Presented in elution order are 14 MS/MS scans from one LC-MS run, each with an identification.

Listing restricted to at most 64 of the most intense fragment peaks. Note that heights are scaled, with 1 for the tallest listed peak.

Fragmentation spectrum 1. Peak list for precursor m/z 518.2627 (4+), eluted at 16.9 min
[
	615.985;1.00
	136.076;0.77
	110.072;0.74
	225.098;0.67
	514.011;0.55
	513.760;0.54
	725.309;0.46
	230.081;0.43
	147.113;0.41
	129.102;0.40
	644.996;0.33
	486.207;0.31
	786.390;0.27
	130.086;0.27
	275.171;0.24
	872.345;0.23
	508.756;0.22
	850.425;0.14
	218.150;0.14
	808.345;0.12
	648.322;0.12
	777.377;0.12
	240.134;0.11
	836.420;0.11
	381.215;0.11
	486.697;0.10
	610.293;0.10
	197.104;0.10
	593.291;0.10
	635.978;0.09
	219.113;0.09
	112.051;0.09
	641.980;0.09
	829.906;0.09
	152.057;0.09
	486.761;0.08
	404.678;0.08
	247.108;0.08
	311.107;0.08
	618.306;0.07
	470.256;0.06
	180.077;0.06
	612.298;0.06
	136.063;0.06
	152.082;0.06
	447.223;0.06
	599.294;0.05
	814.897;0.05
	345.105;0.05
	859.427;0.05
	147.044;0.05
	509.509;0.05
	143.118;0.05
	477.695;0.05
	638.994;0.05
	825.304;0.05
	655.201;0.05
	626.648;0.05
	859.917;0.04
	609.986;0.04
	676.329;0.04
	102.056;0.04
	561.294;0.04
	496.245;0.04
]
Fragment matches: 110.072 (imm H), 129.102 (y1-18), 130.086 (y1-17), 147.113 (y1), 197.104 (a2), 218.150 (y2), 225.098 (b2), 275.171 (y3), 513.760 (precursor-18(4+)), 514.011 (precursor-17(4+)), 561.294 (b11(2+)), 599.294 (b18(3+)), 610.293 (y13-17(2+)), 615.985 (y19(3+)), 618.306 (b19(3+)), 641.980 (b20(3+)), 644.996 (y20(3+))
Top hit: HSPGPTRTVSTGTSRSADGAK (prob. 90%)

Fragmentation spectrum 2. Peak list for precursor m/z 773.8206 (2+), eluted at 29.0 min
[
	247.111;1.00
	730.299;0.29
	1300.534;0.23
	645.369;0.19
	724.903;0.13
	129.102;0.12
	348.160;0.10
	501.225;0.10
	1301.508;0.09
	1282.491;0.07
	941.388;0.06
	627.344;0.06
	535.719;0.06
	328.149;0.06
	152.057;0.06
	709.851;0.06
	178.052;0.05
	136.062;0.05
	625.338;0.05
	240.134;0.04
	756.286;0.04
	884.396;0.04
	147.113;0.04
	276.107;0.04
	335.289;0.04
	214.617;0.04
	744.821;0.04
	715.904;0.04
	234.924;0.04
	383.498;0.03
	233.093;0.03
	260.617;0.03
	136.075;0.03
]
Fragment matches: 240.134 (b2-18), 247.111 (y2), 328.149 (internal ETP), 348.160 (y3), 501.225 (b4), 535.719 (b10(2+)), 730.299 (b7), 941.388 (b9), 1300.534 (b12)
Top hit: KEQDGGDPNEETPM (prob. 90%)

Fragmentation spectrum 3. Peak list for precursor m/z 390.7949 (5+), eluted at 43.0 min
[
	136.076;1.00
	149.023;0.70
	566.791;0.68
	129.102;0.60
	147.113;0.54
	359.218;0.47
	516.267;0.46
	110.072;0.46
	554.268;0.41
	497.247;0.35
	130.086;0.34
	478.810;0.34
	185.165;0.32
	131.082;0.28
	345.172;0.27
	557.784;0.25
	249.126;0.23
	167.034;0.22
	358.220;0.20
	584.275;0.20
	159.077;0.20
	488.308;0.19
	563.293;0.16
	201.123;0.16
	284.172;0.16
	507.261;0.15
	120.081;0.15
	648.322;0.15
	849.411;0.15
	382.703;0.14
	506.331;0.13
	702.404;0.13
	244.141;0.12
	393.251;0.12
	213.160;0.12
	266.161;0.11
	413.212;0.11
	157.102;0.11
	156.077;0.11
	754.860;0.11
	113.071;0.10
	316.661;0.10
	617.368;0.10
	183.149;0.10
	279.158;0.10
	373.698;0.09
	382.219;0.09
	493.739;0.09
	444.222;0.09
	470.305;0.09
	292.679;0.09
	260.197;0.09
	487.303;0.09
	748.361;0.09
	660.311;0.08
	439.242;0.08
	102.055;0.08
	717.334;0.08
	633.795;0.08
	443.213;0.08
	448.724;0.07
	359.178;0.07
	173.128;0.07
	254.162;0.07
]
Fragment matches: 102.055 (imm E), 110.072 (imm H), 129.102 (y1-18), 130.086 (y1-17), 131.082 (a2), 136.076 (imm Y), 147.113 (y1), 159.077 (b2), 266.161 (y2-18), 284.172 (y2), 382.219 (internal GPRA), 413.212 (y3), 497.247 (internal PRAGD), 507.261 (y8-18(2+)), 516.267 (y8(2+)), 557.784 (y9-18(2+)), 566.791 (y9(2+)), 648.322 (y10(2+)), 660.311 (internal PRAGDY)
Top hit: TGPRAGDYTYREGLEHK (prob. 90%)

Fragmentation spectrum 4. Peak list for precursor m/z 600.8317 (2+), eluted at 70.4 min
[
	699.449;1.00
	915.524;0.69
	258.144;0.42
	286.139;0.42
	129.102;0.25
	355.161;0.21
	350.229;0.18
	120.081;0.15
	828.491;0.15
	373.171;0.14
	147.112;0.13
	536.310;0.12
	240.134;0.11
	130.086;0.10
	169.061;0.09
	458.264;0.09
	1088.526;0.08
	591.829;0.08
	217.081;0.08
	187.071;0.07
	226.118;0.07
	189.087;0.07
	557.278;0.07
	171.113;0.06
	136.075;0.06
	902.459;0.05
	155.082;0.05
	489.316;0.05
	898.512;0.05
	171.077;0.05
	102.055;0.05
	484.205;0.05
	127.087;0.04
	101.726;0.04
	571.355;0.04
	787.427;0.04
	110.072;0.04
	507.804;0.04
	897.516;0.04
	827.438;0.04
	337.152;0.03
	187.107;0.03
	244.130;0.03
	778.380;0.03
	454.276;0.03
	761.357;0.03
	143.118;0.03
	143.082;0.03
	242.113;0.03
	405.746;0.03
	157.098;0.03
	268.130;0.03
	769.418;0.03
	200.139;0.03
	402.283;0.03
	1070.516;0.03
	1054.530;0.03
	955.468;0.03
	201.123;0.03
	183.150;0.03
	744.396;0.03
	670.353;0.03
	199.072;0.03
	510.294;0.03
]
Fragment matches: 102.055 (a1), 129.102 (y1-18), 130.086 (y1-17), 147.112 (y1), 157.098 (internal GV), 169.061 (b2-18), 187.071 (b2), 187.107 (internal VS), 189.087 (internal SE-28), 199.072 (internal SE-18), 201.123 (internal LS), 217.081 (internal SE), 226.118 (internal GVS-18), 244.130 (internal GVS), 258.144 (a3), 268.130 (b3-18), 286.139 (b3), 350.229 (y6(2+)), 355.161 (b4-18), 373.171 (b4), 402.283 (y3), 405.746 (y7-18(2+)), 454.276 (internal PLSR), 458.264 (y8(2+)), 484.205 (b5-18), 489.316 (y4), 507.804 (y9(2+)), 536.310 (y10(2+)), 591.829 (precursor-18(2+)), 699.449 (y6), 828.491 (y7), 897.516 (y8-18), 915.524 (y8)
Top hit: [Acetyl]-SGVSEPLSRVK (prob. 99%)

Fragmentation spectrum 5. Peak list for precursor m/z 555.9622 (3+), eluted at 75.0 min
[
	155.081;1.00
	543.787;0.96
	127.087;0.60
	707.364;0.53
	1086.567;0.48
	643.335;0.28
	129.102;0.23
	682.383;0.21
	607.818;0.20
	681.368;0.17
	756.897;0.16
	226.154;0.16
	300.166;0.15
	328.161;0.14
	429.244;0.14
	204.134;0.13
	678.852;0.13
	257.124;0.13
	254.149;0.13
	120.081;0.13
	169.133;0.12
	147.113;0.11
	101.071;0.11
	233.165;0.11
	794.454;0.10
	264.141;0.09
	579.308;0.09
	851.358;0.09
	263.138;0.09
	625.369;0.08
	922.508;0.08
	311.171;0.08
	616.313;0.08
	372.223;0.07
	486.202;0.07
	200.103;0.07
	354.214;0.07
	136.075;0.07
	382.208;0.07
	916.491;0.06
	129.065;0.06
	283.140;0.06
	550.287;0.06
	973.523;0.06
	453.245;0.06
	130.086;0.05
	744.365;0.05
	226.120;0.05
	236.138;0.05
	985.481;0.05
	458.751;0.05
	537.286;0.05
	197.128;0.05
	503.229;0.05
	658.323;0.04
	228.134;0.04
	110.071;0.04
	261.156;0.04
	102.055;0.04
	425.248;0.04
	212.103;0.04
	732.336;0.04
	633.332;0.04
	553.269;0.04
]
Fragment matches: 101.071 (imm Q), 102.055 (imm E), 129.102 (y1-18), 130.086 (y1-17), 136.075 (imm Y), 147.113 (y1), 453.245 (y7-17(2+)), 486.202 (b4-17), 503.229 (b4), 543.787 (b9(2+)), 550.287 (precursor-17(3+)), 616.313 (b5), 681.368 (y5), 744.365 (b6), 794.454 (y6), 922.508 (y7), 1086.567 (b9)
Top hit: KEMNIQQLTNYRK (prob. 99%)

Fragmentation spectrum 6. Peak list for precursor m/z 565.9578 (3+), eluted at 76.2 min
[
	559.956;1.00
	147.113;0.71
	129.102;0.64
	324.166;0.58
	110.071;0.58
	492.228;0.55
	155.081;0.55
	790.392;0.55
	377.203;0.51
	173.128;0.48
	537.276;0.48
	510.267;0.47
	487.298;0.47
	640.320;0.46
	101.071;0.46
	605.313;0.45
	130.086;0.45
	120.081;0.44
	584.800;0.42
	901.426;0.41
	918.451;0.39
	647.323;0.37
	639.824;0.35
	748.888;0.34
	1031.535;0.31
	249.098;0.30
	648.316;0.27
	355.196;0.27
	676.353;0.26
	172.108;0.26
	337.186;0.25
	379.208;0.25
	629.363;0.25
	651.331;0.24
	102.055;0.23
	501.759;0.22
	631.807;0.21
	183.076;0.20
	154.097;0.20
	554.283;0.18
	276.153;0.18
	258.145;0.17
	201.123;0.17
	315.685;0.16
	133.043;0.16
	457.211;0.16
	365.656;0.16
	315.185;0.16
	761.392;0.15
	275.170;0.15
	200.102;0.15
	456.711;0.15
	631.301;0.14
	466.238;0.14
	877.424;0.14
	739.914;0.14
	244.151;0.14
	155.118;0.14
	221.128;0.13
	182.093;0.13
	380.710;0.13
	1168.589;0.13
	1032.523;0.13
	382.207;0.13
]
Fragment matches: 101.071 (a1), 102.055 (imm E), 110.071 (imm H), 129.102 (y1-18), 130.086 (y1-17), 147.113 (y1), 172.108 (a2), 173.128 (internal SI-28), 182.093 (b2-18), 183.076 (b2-17), 200.102 (b2), 201.123 (internal SI), 258.145 (y2-18), 276.153 (y2), 324.166 (b6-18(2+)), 377.203 (y3), 379.208 (internal IQH), 380.710 (b7-18(2+)), 382.207 (b4-18), 466.238 (internal SIQH), 492.228 (y4), 501.759 (b9-18(2+)), 510.267 (b5-18), 537.276 (b10-18(2+)), 559.956 (precursor-18(3+)), 584.800 (y10(2+)), 605.313 (y5), 639.824 (y11-18(2+)), 640.320 (y11-17(2+)), 647.323 (b6-18), 651.331 (b12-18(2+)), 676.353 (y6), 748.888 (y13(2+)), 761.392 (b7-17), 790.392 (y7), 901.426 (y8-17), 918.451 (y8), 1031.535 (y9), 1168.589 (y10)
Top hit: QASIQHIQNAIDTEK (prob. 99%)

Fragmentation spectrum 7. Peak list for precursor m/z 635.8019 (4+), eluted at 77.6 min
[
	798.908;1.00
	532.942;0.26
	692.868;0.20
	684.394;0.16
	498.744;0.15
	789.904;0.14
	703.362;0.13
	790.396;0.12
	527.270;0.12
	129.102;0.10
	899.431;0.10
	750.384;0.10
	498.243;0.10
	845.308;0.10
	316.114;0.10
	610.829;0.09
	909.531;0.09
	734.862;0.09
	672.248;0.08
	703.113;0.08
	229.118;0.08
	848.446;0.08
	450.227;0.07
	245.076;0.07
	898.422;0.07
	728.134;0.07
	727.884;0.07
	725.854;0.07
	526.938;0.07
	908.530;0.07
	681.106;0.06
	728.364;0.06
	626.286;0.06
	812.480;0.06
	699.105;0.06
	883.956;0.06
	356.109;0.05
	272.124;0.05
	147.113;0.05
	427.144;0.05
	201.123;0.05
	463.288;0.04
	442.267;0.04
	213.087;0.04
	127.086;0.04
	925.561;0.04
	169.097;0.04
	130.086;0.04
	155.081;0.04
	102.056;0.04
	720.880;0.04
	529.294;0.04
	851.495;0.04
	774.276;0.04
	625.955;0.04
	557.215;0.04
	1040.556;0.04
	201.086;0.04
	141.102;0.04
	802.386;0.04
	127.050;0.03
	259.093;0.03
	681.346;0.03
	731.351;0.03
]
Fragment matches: 102.056 (imm E), 129.102 (y1-18), 130.086 (y1-17), 147.113 (y1), 201.086 (internal EA), 201.123 (internal VE-28), 213.087 (internal PD), 229.118 (internal VE), 245.076 (internal ED), 259.093 (internal EE), 272.124 (b3), 316.114 (internal DEA), 463.288 (y7(2+)), 532.942 (y13(3+)), 557.215 (internal PDSEQ), 672.248 (internal PDSEQD), 684.394 (y5), 692.868 (y11(2+)), 750.384 (y12(2+)), 774.276 (b7), 789.904 (y13-18(2+)), 790.396 (y13-17(2+)), 798.908 (y13(2+)), 812.480 (y6), 845.308 (b8), 848.446 (y14(2+)), 883.956 (y15(2+)), 908.530 (y7-17), 925.561 (y7)
Top hit: GDVEEDEAVPDSEQDIKPRFHK (prob. 90%)

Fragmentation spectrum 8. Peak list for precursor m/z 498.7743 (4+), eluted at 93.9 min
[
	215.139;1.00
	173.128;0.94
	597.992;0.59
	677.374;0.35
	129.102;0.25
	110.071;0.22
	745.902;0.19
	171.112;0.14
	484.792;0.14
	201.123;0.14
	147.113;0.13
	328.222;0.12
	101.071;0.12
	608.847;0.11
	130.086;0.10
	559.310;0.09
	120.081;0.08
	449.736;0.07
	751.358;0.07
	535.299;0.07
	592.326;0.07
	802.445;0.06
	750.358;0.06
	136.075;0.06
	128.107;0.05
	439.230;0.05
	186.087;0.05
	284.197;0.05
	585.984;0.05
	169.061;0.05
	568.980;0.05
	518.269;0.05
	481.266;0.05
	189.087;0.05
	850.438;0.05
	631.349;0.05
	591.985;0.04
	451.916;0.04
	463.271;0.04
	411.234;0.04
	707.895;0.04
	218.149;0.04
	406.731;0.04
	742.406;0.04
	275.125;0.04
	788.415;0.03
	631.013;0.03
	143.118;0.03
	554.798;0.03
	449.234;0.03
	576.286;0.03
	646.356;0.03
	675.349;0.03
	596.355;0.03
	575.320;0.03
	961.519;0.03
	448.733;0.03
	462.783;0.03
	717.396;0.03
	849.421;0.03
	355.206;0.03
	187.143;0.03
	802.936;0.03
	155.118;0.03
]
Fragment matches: 101.071 (imm Q), 110.071 (imm H), 129.102 (y1-18), 130.086 (y1-17), 147.113 (y1), 173.128 (a2), 187.143 (internal TL-28), 189.087 (internal ST), 201.123 (b2), 215.139 (internal TL), 218.149 (y2), 275.125 (internal HH), 439.230 (internal STLH), 451.916 (y11(3+)), 535.299 (y13(3+)), 559.310 (y9(2+)), 568.980 (y14(3+)), 597.992 (y15(3+)), 608.847 (y10(2+)), 631.013 (y16(3+)), 631.349 (y16(3+) 13C), 677.374 (y11(2+)), 745.902 (y12(2+)), 802.445 (y13(2+))
Top hit: TVSTLHHVLQRTIQC[Carbamidomethyl]AK (prob. 99%)

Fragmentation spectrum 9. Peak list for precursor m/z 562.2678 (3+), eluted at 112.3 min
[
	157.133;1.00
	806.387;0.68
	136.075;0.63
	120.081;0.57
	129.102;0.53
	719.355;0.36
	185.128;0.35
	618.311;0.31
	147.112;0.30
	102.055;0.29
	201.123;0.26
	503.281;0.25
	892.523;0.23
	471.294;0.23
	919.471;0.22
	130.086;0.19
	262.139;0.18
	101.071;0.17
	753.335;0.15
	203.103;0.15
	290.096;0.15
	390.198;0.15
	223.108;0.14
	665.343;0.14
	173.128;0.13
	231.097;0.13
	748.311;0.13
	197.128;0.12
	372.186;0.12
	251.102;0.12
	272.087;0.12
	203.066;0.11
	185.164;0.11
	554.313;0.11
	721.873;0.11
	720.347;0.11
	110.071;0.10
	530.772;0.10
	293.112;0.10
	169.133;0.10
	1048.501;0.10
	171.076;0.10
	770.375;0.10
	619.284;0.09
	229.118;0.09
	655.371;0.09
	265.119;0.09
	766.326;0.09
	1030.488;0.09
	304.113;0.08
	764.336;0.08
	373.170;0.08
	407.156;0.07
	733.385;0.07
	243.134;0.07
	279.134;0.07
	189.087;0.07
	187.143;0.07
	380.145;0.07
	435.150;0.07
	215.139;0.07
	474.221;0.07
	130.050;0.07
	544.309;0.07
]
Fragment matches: 101.071 (imm Q), 102.055 (imm E), 129.102 (y1-18), 130.086 (y1-17), 136.075 (imm Y), 147.112 (y1), 157.133 (a2), 171.076 (internal ST-18), 173.128 (internal LS-28), 185.128 (b2), 189.087 (internal ST), 201.123 (internal LS), 203.066 (internal SD), 215.139 (internal EL-28), 223.108 (internal SY-28), 229.118 (internal DL), 243.134 (internal EL), 251.102 (internal SY), 262.139 (y2), 265.119 (internal YE-28), 272.087 (internal SDS-18), 290.096 (internal SDS), 293.112 (internal YE), 304.113 (internal STD), 372.186 (y3-18), 373.170 (y3-17), 380.145 (internal SYE), 390.198 (y3), 474.221 (b5), 503.281 (y4), 618.311 (y5), 719.355 (y6), 748.311 (b7-18), 766.326 (b7), 806.387 (y7), 919.471 (y8)
Top hit: ALSDSYELSTDLQDK (prob. 99%)

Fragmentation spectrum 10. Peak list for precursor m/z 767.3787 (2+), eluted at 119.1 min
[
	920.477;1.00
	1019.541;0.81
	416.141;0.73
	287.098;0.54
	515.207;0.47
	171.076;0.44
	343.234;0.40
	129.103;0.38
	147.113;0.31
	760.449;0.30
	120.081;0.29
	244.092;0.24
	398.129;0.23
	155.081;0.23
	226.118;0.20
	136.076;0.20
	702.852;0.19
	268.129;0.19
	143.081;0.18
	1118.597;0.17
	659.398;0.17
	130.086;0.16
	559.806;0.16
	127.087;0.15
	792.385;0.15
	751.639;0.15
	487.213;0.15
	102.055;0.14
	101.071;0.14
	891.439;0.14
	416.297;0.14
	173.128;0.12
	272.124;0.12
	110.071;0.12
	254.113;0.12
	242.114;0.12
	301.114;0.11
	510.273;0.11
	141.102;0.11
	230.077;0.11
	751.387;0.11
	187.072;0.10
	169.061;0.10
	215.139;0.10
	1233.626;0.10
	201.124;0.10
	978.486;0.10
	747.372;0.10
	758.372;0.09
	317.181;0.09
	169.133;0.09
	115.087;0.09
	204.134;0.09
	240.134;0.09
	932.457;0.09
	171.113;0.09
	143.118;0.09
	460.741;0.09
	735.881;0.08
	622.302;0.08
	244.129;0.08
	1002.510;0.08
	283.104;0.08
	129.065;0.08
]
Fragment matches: 102.055 (a1), 129.103 (y1-18), 130.086 (y1-17), 147.113 (y1), 169.061 (b2-18), 187.072 (b2), 230.077 (internal GGD), 244.092 (b3), 272.124 (internal GDV), 283.104 (b4-18), 287.098 (internal GGGD), 301.114 (b4), 398.129 (b5-18), 416.141 (b5), 416.297 (y3), 460.741 (y7(2+)), 487.213 (a6), 510.273 (y8(2+)), 515.207 (b6), 559.806 (y9(2+)), 659.398 (y5), 702.852 (y13(2+)), 758.372 (precursor-18(2+)), 760.449 (y6), 920.477 (y7), 1002.510 (y8-17), 1019.541 (y8), 1118.597 (y9), 1233.626 (y10)
Top hit: [Acetyl]-SGGGDVVC[Carbamidomethyl]TGWLRK (prob. 99%)

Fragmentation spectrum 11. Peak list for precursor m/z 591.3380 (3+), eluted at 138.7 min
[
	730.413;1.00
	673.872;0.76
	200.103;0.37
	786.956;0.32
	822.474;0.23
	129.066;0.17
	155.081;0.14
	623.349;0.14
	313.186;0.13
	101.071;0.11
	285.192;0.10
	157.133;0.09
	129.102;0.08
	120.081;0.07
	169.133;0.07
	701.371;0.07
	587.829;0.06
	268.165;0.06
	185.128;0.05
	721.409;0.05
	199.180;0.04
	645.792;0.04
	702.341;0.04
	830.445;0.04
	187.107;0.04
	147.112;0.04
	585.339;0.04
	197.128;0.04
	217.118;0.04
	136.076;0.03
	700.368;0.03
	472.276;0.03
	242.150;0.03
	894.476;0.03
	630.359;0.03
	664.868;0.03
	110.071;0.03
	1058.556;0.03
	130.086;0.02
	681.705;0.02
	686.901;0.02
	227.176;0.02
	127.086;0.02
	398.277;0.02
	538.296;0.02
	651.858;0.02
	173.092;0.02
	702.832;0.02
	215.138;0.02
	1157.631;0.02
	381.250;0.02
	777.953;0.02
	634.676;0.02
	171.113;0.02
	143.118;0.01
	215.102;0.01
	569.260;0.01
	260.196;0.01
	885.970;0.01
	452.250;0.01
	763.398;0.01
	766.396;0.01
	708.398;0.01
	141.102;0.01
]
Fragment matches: 101.071 (a2), 129.066 (b2), 143.118 (internal AV-28), 155.081 (internal TA-18), 157.133 (internal AL-28), 171.113 (internal AV), 173.092 (internal TA), 185.128 (internal AL), 197.128 (internal IT-18), 199.180 (internal LI-28), 200.103 (b3), 215.138 (internal IT), 227.176 (internal LI), 285.192 (a4), 313.186 (b4), 538.296 (y10(2+)), 585.339 (precursor-18(3+)), 587.829 (y11(2+)), 623.349 (y12(2+)), 664.868 (y13-18(2+)), 673.872 (y13(2+)), 721.409 (y14-18(2+)), 730.413 (y14(2+)), 763.398 (y7), 777.953 (y15-18(2+)), 786.956 (y15(2+)), 822.474 (y16(2+)), 1058.556 (y10-17), 1157.631 (y11-17)
Top hit: GAALITAVGVRLRTEASS (prob. 90%)

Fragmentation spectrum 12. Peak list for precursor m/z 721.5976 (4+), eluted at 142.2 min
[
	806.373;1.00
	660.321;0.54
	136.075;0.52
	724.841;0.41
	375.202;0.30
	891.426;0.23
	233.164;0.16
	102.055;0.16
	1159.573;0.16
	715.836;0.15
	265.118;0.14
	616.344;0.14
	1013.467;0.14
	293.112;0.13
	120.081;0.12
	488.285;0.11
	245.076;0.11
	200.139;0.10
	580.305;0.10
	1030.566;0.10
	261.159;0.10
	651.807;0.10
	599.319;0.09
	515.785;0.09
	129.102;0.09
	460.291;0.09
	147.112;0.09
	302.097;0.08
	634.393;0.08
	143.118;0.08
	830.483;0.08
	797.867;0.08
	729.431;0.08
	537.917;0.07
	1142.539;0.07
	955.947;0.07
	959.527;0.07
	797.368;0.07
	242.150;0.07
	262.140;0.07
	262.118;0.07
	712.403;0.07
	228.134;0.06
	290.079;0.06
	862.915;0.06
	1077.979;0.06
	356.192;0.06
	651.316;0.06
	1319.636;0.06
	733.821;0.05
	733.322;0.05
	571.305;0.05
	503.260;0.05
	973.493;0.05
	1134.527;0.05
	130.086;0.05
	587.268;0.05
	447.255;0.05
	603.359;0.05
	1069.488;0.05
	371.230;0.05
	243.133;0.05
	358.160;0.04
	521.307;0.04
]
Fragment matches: 102.055 (imm E), 120.081 (imm F), 129.102 (y1-18), 130.086 (y1-17), 136.075 (imm Y), 147.112 (y1), 200.139 (internal NI-28), 228.134 (internal NI), 233.164 (a2), 242.150 (internal IQ), 243.133 (internal LE), 245.076 (internal ED), 261.159 (b2), 262.118 (internal FN), 262.140 (y2), 265.118 (internal YE-28), 290.079 (internal EC[Carbamidomethyl]), 293.112 (internal YE), 302.097 (internal DEG), 356.192 (internal NIQ), 358.160 (internal LED), 375.202 (b3), 447.255 (y4), 460.291 (a4), 488.285 (b4), 503.260 (internal FNIQ), 515.785 (y9(2+)), 537.917 (y13(3+)), 571.305 (y10-18(2+)), 580.305 (y10(2+)), 599.319 (b5-17), 603.359 (y5), 616.344 (b5), 651.316 (y11-18(2+)), 651.807 (y11-17(2+)), 660.321 (y11(2+)), 712.403 (b6-17), 715.836 (y12-18(2+)), 724.841 (y12(2+)), 729.431 (b6), 797.368 (y13-18(2+)), 797.867 (y13-17(2+)), 806.373 (y13(2+)), 830.483 (y7), 862.915 (y14(2+)), 891.426 (y15(2+)), 955.947 (y16(2+)), 959.527 (y8), 973.493 (b8), 1013.467 (y17(2+)), 1030.566 (y9), 1077.979 (y18(2+)), 1134.527 (y19(2+)), 1142.539 (b10-17), 1319.636 (y11)
Top hit: IFNIQLEDEGIYEC[Carbamidomethyl]EAENIRGKDK (prob. 99%)

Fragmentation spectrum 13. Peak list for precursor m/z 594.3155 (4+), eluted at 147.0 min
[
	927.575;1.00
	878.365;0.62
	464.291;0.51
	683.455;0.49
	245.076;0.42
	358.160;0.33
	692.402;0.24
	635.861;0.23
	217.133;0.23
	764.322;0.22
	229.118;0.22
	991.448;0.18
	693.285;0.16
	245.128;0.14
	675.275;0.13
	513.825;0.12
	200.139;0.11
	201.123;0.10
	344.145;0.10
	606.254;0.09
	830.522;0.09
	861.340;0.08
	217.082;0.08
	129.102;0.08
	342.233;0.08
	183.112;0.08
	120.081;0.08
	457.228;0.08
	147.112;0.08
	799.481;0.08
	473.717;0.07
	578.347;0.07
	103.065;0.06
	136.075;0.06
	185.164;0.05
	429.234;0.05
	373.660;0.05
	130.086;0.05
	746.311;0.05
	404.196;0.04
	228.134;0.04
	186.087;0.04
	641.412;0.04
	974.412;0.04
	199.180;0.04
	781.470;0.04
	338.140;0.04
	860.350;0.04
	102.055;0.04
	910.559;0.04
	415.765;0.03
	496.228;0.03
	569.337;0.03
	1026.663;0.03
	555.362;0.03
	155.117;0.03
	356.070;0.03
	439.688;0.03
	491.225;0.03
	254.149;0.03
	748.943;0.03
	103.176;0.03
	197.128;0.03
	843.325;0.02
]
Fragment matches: 102.055 (imm E), 120.081 (imm F), 129.102 (y1-18), 130.086 (y1-17), 147.112 (y1), 186.087 (internal AN), 197.128 (internal VP), 200.139 (internal NI-28), 201.123 (internal LD-28), 217.082 (internal DE-28), 217.133 (internal PF-28), 228.134 (internal NI), 229.118 (internal LD), 245.076 (internal DE), 245.128 (internal PF), 338.140 (b7-18(2+)), 342.233 (y6(2+)), 344.145 (internal DEV), 358.160 (internal LDE), 373.660 (b8-18(2+)), 404.196 (b4), 415.765 (y7(2+)), 439.688 (b9(2+)), 457.228 (internal LDEV), 464.291 (y8(2+)), 491.225 (b5), 496.228 (b10(2+)), 513.825 (y9(2+)), 569.337 (y10-18(2+)), 578.347 (y10(2+)), 606.254 (b6), 635.861 (y11(2+)), 675.275 (b7-18), 683.455 (y6), 692.402 (y12(2+)), 693.285 (b7), 746.311 (b8-18), 748.943 (y13(2+)), 764.322 (b8), 830.522 (y7), 860.350 (b9-18), 861.340 (b9-17), 878.365 (b9), 927.575 (y8), 991.448 (b10)
Top hit: KGSMSDSANILDEVPFPARVLK (prob. 99%)

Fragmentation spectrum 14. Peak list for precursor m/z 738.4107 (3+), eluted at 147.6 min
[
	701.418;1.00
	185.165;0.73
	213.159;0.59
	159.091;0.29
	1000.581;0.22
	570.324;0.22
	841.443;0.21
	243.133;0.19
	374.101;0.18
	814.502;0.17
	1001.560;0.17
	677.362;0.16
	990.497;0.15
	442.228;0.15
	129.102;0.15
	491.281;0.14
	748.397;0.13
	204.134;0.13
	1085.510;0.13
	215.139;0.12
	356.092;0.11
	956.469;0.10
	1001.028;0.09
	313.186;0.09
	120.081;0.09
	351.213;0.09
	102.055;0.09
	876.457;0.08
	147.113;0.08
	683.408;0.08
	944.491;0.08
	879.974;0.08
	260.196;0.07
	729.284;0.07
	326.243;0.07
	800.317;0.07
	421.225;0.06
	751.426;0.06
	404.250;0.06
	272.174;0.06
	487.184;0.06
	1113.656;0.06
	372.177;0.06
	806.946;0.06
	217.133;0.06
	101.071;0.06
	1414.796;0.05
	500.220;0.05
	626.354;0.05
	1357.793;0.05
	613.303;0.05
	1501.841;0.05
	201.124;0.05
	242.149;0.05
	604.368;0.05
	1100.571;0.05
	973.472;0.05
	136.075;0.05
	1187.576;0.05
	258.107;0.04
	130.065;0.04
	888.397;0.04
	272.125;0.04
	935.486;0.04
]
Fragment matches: 101.071 (imm Q), 102.055 (imm E), 120.081 (imm F), 159.091 (imm W), 185.165 (a2), 213.159 (b2), 215.139 (internal IE-28), 243.133 (internal IE), 258.107 (internal EQ), 260.196 (y2), 313.186 (internal PSK), 326.243 (b3), 351.213 (y6(2+)), 372.177 (internal IEE), 442.228 (internal PSKE), 570.324 (internal PSKEK), 604.368 (y5), 683.408 (y6-18), 701.418 (y6), 751.426 (y13(2+)), 806.946 (y14-17(2+)), 814.502 (y7), 879.974 (y15(2+)), 935.486 (b9-18), 944.491 (y16(2+)), 1000.581 (y8), 1001.028 (y17(2+)), 1100.571 (b10), 1113.656 (y9), 1357.793 (y11), 1414.796 (y12), 1501.841 (y13)
Top hit: LVIEEQSGPFIWIPSKEKL (prob. 99%)

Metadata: The specimen is from Homo sapiens. Sample conditions: material: brain; extract: sarkosyl-insoluble fraction; method: label-free LC-MS/MS, Q Exactive Plus. The digest was prepared with trypsin. These are HCD spectra.